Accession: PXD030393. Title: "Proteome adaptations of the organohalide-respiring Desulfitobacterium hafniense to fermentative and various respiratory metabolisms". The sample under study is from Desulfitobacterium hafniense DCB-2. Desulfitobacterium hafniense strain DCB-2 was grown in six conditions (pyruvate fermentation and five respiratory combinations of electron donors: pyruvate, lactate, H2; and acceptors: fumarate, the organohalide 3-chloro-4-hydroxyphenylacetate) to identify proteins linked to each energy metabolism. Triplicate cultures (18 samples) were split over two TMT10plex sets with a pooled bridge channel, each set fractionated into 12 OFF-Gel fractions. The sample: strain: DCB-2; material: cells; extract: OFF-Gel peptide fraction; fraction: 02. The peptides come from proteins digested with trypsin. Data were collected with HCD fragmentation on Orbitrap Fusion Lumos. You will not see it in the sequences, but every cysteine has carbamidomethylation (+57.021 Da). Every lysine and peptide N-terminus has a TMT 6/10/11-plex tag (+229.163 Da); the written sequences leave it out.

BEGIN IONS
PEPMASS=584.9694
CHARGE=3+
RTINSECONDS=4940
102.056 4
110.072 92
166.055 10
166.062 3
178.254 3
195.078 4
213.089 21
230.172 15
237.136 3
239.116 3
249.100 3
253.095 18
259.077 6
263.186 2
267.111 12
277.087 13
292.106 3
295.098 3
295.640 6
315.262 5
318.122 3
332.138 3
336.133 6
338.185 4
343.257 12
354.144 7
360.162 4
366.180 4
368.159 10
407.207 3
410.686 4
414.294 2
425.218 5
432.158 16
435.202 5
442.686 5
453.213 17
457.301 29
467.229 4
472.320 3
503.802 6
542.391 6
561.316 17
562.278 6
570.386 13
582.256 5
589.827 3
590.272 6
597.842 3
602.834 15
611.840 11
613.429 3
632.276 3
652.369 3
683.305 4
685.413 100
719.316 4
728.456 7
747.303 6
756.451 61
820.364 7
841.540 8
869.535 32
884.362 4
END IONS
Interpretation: LNLDAIHDTVHEM(+15.99)
Assignment confidence: confident, 99%
Mods: oxidation on M13
Molecular formula: C72[13C]4H122N19[15N]O25S
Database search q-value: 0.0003
Specificity: one end was not made by the enzyme
Order taken from the database: none
Annotation: imm. E 102.056; imm. H 110.072; y1 166.055; intact tag 230.172; int VH 237.136; int HE-CO 239.116; int HE-H2O 249.100; int HD 253.095; int HE 267.111; y2-H2O 277.087; y2 295.098; a1 315.262; int HDT-H2O 336.133; int TVH 338.185; b1 343.257; int HDT 354.144; int IHD 366.180; y3-CH4SO 368.159; y7-CH4SO^2 410.686; y3 432.158; y7^2 442.686; int HDTV 453.213; b2 457.301; y4-CH4SO 467.229; b7^2 503.802; a3 542.391; b8^2 561.316; b3 570.386; b9-H2O^2 602.834; b9^2 611.840; y5 632.276; b10-H2O^2 652.369; y6-CH4SO 683.305; b4 685.413; a5 728.456; y6 747.303; b5 756.451; y7-CH4SO 820.364; a6 841.540; b6 869.535; y7 884.362